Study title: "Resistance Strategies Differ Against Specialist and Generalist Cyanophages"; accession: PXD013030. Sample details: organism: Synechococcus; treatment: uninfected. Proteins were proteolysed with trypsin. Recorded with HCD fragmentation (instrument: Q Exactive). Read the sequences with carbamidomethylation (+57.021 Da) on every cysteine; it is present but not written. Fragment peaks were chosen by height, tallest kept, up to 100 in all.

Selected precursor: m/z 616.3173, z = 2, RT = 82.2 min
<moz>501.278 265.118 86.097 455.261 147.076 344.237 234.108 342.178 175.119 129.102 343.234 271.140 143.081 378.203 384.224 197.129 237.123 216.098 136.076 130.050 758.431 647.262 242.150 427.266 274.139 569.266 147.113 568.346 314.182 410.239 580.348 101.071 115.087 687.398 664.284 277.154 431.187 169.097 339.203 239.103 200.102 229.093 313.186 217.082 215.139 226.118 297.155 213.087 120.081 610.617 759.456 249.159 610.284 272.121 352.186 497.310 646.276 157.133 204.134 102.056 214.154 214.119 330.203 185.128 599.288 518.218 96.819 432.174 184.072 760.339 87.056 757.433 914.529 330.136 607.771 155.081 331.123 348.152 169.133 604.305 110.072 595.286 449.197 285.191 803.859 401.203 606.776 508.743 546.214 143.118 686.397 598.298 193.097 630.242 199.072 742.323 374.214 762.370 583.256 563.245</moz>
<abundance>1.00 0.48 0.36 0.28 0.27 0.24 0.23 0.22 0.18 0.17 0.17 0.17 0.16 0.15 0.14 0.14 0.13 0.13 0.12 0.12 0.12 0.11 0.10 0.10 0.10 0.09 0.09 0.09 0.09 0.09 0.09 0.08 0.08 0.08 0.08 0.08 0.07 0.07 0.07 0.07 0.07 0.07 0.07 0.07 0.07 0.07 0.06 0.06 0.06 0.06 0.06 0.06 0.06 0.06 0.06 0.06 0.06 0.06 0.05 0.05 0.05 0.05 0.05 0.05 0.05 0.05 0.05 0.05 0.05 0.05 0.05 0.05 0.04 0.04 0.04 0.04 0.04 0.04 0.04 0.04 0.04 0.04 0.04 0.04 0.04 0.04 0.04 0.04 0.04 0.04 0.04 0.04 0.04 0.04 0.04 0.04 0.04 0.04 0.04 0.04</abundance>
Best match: AAAGALITNTNSQ (secure, 99%)
Formula: C50H86N16O20
Precursor mass error: -0.3 ppm
Matched intensity: 36%
Neutral mass: 1230.620 Da
Order not fixed by the main ion series: none
Peak labels: {"y1": 147.08, "y2": 234.11, "y3": 348.15, "y4": 449.20, "y5": 563.25, "y6": 664.28, "b2": 143.08, "b3": 214.12, "b4": 271.14, "b5": 342.18, "b6": 455.26, "b7": 568.35, "y1-NH3": 130.05, "y2-H2O": 216.10, "y2-NH3": 217.08, "y3-NH3": 331.12, "y4-H2O": 431.19, "y4-NH3": 432.17, "y5-NH3": 546.21, "y6-H2O": 646.28, "y6-NH3": 647.26, "y7-NH3": 760.34, "a2": 115.09, "a5": 314.18, "a6": 427.27, "internal-AAG": 200.10, "internal-GAL": 242.15, "internal-AGAL": 313.19, "L/I immonium": 86.10, "N immonium": 87.06, "Q immonium": 101.07}